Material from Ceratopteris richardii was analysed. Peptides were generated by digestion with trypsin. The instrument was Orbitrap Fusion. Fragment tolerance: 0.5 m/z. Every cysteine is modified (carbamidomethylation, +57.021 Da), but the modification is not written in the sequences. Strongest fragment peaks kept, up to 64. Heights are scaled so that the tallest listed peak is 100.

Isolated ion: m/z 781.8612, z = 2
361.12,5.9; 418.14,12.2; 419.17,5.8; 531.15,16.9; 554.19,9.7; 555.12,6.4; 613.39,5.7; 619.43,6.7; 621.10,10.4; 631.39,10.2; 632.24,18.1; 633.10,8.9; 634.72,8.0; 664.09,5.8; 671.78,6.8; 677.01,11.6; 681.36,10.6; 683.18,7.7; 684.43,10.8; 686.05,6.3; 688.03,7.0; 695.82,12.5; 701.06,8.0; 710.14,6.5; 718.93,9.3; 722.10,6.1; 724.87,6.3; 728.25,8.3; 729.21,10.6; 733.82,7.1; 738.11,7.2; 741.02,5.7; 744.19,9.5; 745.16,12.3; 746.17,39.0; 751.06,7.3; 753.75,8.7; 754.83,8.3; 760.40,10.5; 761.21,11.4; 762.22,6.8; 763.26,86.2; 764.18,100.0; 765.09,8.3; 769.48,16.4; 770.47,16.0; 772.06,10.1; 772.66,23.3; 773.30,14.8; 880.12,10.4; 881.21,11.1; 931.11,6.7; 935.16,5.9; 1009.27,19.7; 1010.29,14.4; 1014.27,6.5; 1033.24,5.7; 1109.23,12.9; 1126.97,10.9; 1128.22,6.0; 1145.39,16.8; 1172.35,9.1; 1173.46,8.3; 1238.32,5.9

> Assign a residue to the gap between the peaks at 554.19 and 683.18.
Gap 128.99: glutamate (E), residue mass 129.04.

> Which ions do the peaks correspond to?
| m/z | ion |
|---|---|
| 361.12 | y3 +DAR |
| 418.14 | y4 +G |
| 531.15 | y5 +I |
| 632.24 | y6 +T |
| 1009.27 | y9 +ETF |
| 1172.35 | y10 +Y |
| 695.82 | y12^2 +FA |
| 554.19 | b5 |
| 683.18 | b6 +E |
| 1145.39 | b10 |
| 1014.27 | b9-18 |
| 772.66 | parent-18^2 |
| 633.10 | y6 13C |
| 1010.29 | y9 13C |
| 1173.46 | y10 13C |

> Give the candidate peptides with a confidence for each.
GDFAYETFTIGDAR (confidence 99%)

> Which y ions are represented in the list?
y3, y4, y5, y6, y9, y10 and y12.